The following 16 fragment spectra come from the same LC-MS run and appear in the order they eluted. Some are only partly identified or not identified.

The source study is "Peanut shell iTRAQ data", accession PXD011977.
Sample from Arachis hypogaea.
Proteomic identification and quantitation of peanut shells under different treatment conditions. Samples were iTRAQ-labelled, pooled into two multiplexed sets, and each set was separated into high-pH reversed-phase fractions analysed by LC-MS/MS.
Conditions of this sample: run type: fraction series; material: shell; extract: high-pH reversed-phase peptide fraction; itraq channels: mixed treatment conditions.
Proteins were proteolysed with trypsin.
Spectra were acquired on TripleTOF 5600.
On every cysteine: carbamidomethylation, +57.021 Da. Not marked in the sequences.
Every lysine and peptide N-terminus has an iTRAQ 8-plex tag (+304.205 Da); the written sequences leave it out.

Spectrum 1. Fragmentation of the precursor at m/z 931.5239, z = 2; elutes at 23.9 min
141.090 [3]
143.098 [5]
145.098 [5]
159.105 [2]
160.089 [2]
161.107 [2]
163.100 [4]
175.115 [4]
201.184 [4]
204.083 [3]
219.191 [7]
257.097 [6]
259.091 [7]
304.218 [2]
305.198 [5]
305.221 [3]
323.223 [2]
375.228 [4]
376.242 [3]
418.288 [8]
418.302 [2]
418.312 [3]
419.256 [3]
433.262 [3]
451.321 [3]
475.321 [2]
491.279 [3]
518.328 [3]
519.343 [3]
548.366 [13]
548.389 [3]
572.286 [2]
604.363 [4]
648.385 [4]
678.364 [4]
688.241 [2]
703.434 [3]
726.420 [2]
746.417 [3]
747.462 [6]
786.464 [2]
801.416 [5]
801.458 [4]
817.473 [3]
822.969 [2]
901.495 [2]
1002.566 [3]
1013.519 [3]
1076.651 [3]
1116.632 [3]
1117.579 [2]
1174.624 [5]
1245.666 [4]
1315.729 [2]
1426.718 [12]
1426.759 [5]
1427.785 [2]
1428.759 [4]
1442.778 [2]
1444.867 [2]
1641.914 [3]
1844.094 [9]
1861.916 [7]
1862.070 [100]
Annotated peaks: y1 +K = 451.321 | y2 +P = 548.366 | y4 +TH = 786.464 | y5 +D = 901.495 | y6 +T = 1002.566 | b1 +L = 418.302 | b2 +T = 519.343 | b3 +E = 648.385 | b4 +V = 747.462 | y10-H2O = 1426.759 | y10-NH3 = 1427.785 | precursor = 1862.070
Match: LTEVLTDTHPK (90%)
Precursor mass error: -23.5 ppm | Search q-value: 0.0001 | Order taken from the database: T8-H9

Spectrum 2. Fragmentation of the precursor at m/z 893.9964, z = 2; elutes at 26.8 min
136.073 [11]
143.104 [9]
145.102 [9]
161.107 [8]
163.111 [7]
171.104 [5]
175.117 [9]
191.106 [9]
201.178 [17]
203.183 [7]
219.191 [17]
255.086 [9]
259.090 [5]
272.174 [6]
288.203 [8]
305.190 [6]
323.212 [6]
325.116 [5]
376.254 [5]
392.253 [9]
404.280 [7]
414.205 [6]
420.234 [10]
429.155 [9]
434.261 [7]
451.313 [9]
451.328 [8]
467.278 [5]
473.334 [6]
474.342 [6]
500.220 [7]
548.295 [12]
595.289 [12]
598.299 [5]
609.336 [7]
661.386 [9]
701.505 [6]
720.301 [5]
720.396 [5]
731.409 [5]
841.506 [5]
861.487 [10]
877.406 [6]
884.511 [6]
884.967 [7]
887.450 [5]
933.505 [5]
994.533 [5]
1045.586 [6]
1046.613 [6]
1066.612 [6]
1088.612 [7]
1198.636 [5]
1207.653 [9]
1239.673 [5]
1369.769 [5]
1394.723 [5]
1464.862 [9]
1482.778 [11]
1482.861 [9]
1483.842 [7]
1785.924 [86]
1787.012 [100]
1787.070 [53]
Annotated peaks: y1 +K = 451.313 | b1 +D = 420.234 | b2 +Q = 548.295 | b3 +L = 661.386 | b7 = 1045.586 | precursor = 1787.012 | imm Y = 136.073
Match: DQLAEALYQK (90%)
Precursor mass error: -17.0 ppm | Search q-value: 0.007 | From protein: Tripeptidyl-peptidase 2 (Ahy_A09g042494, A0A445BG52) | Order taken from the database: A4-L7, Y8-Q9

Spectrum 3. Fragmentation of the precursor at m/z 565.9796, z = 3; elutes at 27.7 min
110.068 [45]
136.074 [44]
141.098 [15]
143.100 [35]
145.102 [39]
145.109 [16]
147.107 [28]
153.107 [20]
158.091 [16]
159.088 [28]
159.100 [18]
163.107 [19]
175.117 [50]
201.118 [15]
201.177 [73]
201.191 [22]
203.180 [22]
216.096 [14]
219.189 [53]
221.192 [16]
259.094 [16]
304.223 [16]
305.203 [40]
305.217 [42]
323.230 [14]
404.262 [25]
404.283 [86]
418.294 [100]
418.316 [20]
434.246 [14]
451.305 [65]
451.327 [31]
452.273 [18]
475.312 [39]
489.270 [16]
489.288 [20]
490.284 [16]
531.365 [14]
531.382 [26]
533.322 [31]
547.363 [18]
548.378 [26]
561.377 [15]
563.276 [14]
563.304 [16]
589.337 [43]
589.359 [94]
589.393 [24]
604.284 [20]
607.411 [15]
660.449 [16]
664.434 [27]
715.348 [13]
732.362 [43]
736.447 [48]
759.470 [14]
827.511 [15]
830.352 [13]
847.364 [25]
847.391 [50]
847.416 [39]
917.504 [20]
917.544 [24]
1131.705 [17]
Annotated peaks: y1 +R = 175.117 | y4 +SQV = 489.270 | y6 +NE = 732.362 | y7 +D = 847.391 | b1 +V = 404.283 | b2 +A = 475.312 | b3 +N = 589.359 | y1-NH3 = 158.091 | y6-NH3 = 715.348 | y7-NH3 = 830.352 | a3 = 561.377
Match: VANFIDNESQVR (99%)
Precursor mass error: +16.2 ppm | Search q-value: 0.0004 | Order taken from the database: F4-I5, N7-E8, S9-V11

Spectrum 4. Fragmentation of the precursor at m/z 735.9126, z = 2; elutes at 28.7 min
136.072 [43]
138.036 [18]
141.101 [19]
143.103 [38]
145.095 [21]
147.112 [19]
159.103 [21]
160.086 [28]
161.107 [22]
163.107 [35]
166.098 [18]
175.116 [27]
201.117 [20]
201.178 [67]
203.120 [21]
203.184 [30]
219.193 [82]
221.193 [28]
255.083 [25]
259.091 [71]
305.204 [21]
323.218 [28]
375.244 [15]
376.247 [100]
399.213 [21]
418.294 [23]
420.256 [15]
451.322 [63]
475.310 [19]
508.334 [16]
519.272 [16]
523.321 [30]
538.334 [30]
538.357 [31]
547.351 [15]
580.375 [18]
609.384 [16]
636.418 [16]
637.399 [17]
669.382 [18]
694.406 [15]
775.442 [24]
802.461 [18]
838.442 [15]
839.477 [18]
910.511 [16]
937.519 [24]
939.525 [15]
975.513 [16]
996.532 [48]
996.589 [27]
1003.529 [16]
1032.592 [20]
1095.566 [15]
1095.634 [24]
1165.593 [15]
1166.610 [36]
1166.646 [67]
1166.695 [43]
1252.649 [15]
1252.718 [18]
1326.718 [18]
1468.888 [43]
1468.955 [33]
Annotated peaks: y1 +R = 175.116 | y5 = 669.382 | y10 = 996.532 | y11 +V = 1095.566 | b1 +A = 376.247 | b2 +V = 475.310 | b7 = 802.461
Match: AVGGGGVFVFTR (90%)
Precursor mass error: -13.0 ppm | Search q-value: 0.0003 | From protein: Plastid lipid-associated protein/fibrillin conserved domain-containing protein (Ahy_A04g021651, A0A445DL05) | Order taken from the database: G3-V7, F8-T11

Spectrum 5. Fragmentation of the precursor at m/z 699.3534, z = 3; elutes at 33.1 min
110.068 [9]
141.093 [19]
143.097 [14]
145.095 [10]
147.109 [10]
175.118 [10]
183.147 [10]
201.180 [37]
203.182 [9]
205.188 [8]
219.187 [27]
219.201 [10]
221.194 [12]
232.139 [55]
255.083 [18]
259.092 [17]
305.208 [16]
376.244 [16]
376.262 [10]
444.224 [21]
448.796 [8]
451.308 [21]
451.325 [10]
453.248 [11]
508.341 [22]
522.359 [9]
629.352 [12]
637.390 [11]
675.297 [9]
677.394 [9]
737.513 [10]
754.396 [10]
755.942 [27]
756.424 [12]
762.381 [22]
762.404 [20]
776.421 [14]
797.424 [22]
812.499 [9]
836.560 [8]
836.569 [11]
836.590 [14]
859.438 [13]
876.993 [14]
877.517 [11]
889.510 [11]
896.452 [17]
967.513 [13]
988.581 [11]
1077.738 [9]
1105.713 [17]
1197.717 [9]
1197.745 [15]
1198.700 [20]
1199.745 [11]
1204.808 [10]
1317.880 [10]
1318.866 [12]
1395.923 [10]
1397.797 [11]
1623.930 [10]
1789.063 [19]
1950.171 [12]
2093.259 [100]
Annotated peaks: y1 +R = 175.118 | y8 = 896.452 | b5 = 762.404 | b6 +P = 859.438 | b4-H2O = 629.352
Match: GEGVDPAAQAAAEYLSSR (60%)

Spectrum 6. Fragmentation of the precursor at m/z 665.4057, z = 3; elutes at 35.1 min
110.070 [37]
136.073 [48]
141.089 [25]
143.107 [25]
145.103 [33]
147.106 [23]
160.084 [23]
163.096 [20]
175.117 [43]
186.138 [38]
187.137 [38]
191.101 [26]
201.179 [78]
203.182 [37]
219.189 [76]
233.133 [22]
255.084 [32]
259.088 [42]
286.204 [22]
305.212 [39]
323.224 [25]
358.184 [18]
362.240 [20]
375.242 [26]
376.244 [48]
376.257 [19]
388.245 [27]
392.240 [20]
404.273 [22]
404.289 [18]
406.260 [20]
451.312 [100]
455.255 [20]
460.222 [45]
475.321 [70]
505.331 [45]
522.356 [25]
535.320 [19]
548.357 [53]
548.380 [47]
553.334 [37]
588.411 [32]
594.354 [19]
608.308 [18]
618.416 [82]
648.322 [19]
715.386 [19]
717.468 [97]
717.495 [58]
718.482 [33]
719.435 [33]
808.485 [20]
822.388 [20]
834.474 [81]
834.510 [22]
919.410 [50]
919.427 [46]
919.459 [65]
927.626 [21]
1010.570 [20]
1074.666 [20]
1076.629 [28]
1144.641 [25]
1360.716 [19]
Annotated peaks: y1 +K = 451.312 | y2 +P = 548.380 | b1 +S = 392.240 | b2 +L = 505.331 | b3 +I = 618.416 | b4 +V = 717.468 | b6 +PL = 927.626 | b7 +M(+15.99) = 1074.666 | tag ion = 305.212
Match: SLIVPLM(+15.99)LSATPK (99%)
Precursor mass error: -7.7 ppm | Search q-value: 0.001 | Order taken from the database: P5-L6, L8-T11

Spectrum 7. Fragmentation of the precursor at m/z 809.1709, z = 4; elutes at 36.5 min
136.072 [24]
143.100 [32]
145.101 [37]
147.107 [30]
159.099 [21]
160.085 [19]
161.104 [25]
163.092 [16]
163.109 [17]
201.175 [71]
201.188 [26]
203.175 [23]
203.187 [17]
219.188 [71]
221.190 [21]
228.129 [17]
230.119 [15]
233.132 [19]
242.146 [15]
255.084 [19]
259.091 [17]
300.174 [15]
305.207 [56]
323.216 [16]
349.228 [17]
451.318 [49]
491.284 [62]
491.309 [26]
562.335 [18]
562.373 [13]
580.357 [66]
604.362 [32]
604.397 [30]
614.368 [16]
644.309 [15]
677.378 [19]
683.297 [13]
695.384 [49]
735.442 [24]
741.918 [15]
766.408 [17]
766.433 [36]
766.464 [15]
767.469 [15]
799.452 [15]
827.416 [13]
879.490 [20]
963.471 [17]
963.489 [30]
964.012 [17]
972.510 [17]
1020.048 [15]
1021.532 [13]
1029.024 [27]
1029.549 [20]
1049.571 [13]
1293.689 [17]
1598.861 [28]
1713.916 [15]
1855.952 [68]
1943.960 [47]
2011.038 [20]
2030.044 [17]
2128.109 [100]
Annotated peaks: y1 +K = 451.318 | y2 +E = 580.357 | y3 +D = 695.384 | y4 +A = 766.433 | b1 +W = 491.284 | b7^2 = 741.918 | b12 = 1943.960 | b13^2 +L = 1029.024 | b14 +A = 2128.109 | y3-H2O = 677.378 | b5-NH3^2 = 604.362 | b12-H2O^2 = 963.471
Match: WIMGKEEDGSDSLAVQLADEK (90%)
Precursor mass error: -15.7 ppm | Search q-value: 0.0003 | Order taken from the database: I2-E7, D8-S12, V15-L17

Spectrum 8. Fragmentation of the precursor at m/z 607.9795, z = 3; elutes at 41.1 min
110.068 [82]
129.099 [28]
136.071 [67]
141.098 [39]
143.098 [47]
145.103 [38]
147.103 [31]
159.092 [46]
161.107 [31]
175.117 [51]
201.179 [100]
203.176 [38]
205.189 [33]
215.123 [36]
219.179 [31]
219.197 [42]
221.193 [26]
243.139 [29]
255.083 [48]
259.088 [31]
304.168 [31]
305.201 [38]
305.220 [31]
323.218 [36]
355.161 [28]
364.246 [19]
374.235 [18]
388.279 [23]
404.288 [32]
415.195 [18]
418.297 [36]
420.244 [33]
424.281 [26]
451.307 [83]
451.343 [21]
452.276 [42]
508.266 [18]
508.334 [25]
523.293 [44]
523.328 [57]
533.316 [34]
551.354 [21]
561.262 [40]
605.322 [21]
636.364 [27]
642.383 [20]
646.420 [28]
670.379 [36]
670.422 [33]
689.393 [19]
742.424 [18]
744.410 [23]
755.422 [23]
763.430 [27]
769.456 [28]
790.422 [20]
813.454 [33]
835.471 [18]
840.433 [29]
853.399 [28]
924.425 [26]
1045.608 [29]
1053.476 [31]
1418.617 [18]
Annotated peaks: y1 +R = 175.117 | y5 = 561.262 | b1 +F = 452.276 | b2 +A = 523.328 | b3 +F = 670.379 | b4 +V = 769.456 | y4-NH3 = 415.195 | a1 = 424.281 | a3 = 642.383
Match: FAFVEFTDEEGAR (90%)
Precursor mass error: +15.3 ppm | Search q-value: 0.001 | Order taken from the database: E5-D8, E9-A12

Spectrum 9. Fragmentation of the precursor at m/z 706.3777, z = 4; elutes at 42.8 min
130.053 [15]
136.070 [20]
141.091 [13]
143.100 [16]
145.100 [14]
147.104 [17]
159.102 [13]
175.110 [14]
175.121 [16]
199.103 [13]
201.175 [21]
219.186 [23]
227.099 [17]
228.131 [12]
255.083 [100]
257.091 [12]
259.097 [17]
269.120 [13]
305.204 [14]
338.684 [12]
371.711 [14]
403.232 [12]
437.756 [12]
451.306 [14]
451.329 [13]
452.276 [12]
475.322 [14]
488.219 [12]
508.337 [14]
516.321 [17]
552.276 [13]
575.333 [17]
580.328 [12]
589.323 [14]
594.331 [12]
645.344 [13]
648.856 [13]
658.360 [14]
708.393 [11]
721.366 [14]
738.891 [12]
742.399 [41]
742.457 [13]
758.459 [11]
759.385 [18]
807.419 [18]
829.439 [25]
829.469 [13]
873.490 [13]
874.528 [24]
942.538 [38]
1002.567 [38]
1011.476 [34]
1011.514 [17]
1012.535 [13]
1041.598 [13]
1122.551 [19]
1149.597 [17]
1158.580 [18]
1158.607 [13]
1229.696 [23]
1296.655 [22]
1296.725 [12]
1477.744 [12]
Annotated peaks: y1 +R = 175.121 | y3 +VE = 403.232 | y4 +I = 516.321 | y5 +E = 645.344 | y6 +P = 742.399 | y6^2 = 371.711 | y7 +S = 829.439 | y8 +L = 942.538 | y9 +V = 1041.598 | y11 +ST = 1229.696 | b1 +F = 452.276 | b3^2 +HS = 338.684 | b5^2 +VV = 437.756 | b6 +Q = 1002.567 | b7^2 +F = 575.333 | b8 +M(+15.99) = 1296.655 | b3-H2O = 658.360 | b10-NH3 = 1477.744 | b10-H2O^2 = 738.891
Match: FHSVVQFM(+15.99)PTVSTVLSPEIVER (99%)
Precursor mass error: -6.2 ppm | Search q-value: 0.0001 | Order taken from the database: H2-S3, P9-V11, S12-T13, V20-E21

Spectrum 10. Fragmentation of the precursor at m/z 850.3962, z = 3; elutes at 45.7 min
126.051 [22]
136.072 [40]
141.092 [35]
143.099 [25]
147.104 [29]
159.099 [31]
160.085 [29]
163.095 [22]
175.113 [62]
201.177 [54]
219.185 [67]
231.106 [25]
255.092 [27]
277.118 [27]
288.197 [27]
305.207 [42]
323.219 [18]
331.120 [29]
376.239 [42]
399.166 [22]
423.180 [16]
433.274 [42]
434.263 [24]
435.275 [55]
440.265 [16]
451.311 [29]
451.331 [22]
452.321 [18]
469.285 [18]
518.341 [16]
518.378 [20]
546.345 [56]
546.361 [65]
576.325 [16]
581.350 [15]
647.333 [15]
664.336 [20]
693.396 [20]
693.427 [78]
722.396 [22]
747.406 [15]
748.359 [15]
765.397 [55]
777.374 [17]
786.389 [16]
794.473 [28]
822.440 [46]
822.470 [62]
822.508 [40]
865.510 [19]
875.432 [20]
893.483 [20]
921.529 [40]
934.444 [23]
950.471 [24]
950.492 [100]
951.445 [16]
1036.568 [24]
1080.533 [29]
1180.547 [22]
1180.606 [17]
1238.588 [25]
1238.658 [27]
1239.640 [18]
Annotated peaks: y3 +FLR = 435.275 | y5 +ND = 664.336 | y6 +T = 765.397 | y8 +GQ = 950.471 | y10 +TE = 1180.547 | b2 +AG = 433.274 | b3 +L = 546.361 | b4 +F = 693.427 | b5 +E = 822.470 | b6 +V = 921.529 | b7 +D = 1036.568 | y6-NH3 = 748.359 | y7-H2O = 875.432 | a5 = 794.473
Match: AGLFEVDSDMTEGQTNDFLR (99%)
Precursor mass error: -15.3 ppm | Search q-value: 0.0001 | Order taken from the database: A1-G2, S8-M10, T11-E12, G13-Q14, N16-D17, F18-R20

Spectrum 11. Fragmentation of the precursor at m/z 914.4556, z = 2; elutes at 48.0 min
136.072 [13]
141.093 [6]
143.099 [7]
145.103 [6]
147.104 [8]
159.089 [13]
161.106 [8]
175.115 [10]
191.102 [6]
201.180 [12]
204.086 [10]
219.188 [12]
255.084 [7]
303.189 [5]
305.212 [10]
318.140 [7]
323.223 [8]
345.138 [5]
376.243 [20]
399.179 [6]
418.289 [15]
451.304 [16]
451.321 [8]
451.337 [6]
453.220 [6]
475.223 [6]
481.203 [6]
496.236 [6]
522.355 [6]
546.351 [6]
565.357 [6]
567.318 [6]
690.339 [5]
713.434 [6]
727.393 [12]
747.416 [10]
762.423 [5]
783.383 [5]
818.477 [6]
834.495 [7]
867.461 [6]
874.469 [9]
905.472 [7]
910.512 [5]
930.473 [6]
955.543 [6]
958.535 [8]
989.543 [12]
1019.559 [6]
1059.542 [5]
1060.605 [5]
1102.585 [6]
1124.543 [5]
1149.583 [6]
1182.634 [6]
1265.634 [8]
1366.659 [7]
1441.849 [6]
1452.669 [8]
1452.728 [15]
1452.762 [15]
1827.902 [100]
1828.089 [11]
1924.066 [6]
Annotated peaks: y7 = 867.461 | y12 = 1452.728 | b1 +A = 376.243 | b4 +STY = 727.393 | b5 +F = 874.469 | b7 +SY = 1124.543 | precursor-H2O^2 = 905.472 | tag ion = 305.212
Match: ASTYFSYLSESLR (90%)
Precursor mass error: -21.4 ppm | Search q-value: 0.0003 | Order taken from the database: S2-Y4, L8-R13

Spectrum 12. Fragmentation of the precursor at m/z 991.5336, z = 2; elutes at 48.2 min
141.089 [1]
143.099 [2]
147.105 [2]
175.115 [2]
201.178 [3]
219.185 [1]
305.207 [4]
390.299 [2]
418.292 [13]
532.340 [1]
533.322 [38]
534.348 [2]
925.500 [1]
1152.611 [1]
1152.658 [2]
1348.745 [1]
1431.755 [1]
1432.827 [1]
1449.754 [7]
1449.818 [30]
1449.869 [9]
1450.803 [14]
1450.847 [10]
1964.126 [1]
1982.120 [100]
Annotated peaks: y7 = 925.500 | y9 +NL = 1152.611 | b1 +I = 418.292 | b2 +D = 533.322 | b9 = 1348.745 | y12-H2O = 1431.755 | a1 = 390.299
Match: IDPSLNLQYAFQLR (90%)
Precursor mass error: -20.8 ppm | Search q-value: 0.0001 | Order taken from the database: P3-L5, N6-L7, Q8-Y9, A10-R14

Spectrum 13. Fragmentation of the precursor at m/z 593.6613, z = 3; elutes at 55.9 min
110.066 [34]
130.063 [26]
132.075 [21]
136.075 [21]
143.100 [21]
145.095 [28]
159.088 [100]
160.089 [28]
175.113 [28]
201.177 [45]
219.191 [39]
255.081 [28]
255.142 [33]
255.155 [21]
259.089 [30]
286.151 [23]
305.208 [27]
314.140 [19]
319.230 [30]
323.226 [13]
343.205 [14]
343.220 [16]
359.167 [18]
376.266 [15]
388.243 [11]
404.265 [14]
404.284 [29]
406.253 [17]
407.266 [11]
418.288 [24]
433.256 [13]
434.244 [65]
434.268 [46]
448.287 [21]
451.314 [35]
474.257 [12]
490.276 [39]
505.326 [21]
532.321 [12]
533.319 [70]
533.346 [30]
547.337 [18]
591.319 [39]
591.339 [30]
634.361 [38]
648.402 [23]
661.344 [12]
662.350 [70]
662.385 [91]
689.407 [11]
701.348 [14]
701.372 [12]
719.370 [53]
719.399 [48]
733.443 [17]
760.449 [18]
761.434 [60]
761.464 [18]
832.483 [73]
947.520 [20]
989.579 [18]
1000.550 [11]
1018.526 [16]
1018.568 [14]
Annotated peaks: y3 +APR = 343.205 | y4 +F = 490.276 | y5 +T = 591.319 | y6 +Q = 719.370 | y7 +L = 832.483 | y8 +W = 1018.526 | b2 +EV = 533.319 | b3 +E = 662.350 | b4 +V = 761.434 | b5 +W = 947.520 | y2-NH3 = 255.142 | y6-H2O = 701.372 | y8-H2O = 1000.550 | a1 = 406.253 | a2 = 505.326 | a3 = 634.361
Match: EVEVWLQTFAPR (99%)
Precursor mass error: -2.8 ppm | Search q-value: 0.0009 | Order taken from the database: E1-V2, A10-R12

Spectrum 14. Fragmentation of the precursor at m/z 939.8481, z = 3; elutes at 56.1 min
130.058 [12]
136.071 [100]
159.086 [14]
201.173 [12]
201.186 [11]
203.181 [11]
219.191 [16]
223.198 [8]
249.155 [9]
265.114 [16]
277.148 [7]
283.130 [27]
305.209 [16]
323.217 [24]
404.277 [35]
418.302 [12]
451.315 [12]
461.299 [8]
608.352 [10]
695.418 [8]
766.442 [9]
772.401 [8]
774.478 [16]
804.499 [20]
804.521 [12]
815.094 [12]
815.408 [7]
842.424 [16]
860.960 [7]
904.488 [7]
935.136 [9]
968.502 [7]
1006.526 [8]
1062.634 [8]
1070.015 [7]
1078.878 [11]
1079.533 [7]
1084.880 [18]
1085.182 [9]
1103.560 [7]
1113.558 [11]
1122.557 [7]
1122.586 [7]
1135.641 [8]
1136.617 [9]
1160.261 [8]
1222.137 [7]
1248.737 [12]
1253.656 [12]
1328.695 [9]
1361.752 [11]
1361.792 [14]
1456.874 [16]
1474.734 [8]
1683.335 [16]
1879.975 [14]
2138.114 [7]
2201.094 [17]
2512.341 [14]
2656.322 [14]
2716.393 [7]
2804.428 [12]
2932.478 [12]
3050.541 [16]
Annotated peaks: y1 +K = 451.315 | y5 = 804.499 | y12 = 1456.874 | b1 +I = 418.302 | b4 +VEQ = 774.478 | b9 = 1361.752
Match: IVEQMTEIIPGLQGSLPANAK (90%)
Precursor mass error: -25.1 ppm | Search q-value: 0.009 | Order taken from the database: V2-Q4, M5-I9, P10-L16, P17-A20

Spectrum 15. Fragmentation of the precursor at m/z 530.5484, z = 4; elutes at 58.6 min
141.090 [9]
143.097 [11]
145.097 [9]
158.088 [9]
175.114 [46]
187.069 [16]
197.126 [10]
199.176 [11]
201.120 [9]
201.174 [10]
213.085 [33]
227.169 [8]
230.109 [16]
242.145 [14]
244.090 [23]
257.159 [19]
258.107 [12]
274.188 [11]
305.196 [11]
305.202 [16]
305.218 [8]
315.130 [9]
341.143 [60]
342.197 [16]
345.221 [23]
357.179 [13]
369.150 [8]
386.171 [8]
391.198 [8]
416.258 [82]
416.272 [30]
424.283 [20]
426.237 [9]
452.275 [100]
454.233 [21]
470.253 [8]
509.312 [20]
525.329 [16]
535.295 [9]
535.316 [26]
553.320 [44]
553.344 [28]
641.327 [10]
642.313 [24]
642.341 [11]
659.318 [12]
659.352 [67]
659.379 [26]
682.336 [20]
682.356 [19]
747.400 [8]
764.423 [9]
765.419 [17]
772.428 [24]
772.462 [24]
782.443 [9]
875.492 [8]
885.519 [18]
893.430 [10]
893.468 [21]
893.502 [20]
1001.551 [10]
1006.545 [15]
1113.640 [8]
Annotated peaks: y2 +VR = 274.188 | y3 +A = 345.221 | y4 +A = 416.258 | y6 +QD = 659.352 | y7 +L = 772.428 | y8 +I = 885.519 | y10 +LD = 1113.640 | b1 +F = 452.275 | b2 +T = 553.320 | b4 +PD = 765.419 | b5 +Q = 893.468 | b6 +L = 1006.545 | y2-NH3 = 257.159 | y6-H2O = 641.327 | y6-NH3 = 642.313 | b2-H2O = 535.316 | b4-H2O = 747.400 | a1 = 424.283 | a2 = 525.329 | int PD = 213.085 | int DQ = 244.090 | int DAA = 258.107 | int QDA = 315.130 | int PDQ = 341.143 | int DQL = 357.179 | int PDQL = 454.233 | int PDQLLD = 682.336
Match: FTPDQLLDILQDAAVR (99%)
Precursor mass error: +0.8 ppm | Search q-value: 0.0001 | Order taken from the database: P3-D4, L7-D8, Q11-D12, V15-R16

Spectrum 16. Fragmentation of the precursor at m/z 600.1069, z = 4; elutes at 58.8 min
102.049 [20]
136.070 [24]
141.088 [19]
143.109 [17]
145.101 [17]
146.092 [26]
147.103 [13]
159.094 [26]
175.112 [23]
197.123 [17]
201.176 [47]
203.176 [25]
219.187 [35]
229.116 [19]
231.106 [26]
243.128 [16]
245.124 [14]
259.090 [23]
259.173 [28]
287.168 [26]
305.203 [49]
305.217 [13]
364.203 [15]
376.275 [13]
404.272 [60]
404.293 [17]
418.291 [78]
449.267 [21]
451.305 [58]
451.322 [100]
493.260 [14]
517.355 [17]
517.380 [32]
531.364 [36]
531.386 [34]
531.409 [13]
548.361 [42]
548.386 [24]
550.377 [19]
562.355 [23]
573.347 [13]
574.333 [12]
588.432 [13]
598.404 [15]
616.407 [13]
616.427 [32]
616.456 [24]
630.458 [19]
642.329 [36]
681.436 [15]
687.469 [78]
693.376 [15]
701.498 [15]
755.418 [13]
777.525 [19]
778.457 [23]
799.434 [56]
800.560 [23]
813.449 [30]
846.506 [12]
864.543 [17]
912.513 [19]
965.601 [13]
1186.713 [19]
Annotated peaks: y1 +K = 451.322 | y2 +V = 550.377 | y5 +GGL = 777.525 | y6 +S = 864.543 | y7 +T = 965.601 | y13^2 = 799.434 | b3 +VLV = 616.427 | b4 +A = 687.469 | b5 +L = 800.560 | b9 = 1186.713 | a3 = 588.432
Match: VLVALEEAGVFTSGGLVK (99%)
Precursor mass error: -6.5 ppm | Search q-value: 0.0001 | Order taken from the database: V1-V3, E6-G9, V10-F11, G14-L16